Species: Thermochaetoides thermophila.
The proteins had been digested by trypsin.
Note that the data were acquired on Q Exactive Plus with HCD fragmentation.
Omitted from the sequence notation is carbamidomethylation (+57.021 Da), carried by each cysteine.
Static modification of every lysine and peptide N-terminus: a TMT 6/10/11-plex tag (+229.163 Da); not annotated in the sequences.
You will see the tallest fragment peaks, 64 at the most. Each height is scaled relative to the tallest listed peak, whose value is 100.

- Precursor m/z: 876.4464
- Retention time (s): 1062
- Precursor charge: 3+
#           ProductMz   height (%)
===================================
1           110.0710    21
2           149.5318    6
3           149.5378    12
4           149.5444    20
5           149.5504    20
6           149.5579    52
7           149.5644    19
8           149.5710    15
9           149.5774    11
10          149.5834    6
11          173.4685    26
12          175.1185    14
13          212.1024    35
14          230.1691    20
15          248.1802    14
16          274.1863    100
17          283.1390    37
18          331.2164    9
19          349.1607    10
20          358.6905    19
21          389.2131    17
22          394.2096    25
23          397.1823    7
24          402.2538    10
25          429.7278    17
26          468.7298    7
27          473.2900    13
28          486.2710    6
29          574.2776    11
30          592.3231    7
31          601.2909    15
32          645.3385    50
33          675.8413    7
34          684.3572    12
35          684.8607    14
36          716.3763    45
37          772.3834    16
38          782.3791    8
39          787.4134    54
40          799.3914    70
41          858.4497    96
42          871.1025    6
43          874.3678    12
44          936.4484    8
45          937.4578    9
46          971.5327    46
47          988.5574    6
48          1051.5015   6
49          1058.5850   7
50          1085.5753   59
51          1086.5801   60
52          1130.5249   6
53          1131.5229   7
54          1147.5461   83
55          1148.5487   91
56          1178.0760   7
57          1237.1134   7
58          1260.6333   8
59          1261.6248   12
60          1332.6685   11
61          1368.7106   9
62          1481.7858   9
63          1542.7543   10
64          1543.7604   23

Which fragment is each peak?
ion	m/z
y(1) +R	175.1185
y(2) +V	274.1863
y(3) +D	389.2131
y(5) +PD	601.2909
y(7) +PT	799.3914
y(8) +H	936.4484
y(8)^2	468.7298
y(10) +PN	1147.5461
y(10)^2	574.2776
y(11) +L	1260.6333
y(14) +PNA	1542.7543
b(1) +T	331.2164
b(2) +A	402.2538
b(3) +A	473.2900
b(5) +GD	645.3385
b(6) +A	716.3763
b(7) +A	787.4134
b(8) +A	858.4497
b(9) +L	971.5327
b(10) +N	1085.5753
y(10)-NH3	1130.5249
int(NP)	212.1024
int(PNA)	283.1390
int(PNH)	349.1607
int(NPNA)	397.1823
Imm-H	110.0710
tag ion	230.1691
y(8) 13C	937.4578
b(10) 13C	1086.5801
y(10)-NH3 13C	1131.5229
y(10) 13C	1148.5487

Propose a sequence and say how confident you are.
{"TAAGDAAALNPNALPNHPTPDDVR": 0.99}

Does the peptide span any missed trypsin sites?
None.

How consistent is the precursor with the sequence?
Theoretical m/z 876.4507; mass error -4.9 ppm.

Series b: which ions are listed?
b1, b2, b3, b5, b6, b7, b8, b9 and b10.

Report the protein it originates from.
MARVEL domain-containing protein (CTHT_0065350, G0SG78, Chaetomium thermophilum), residues 216 to 239.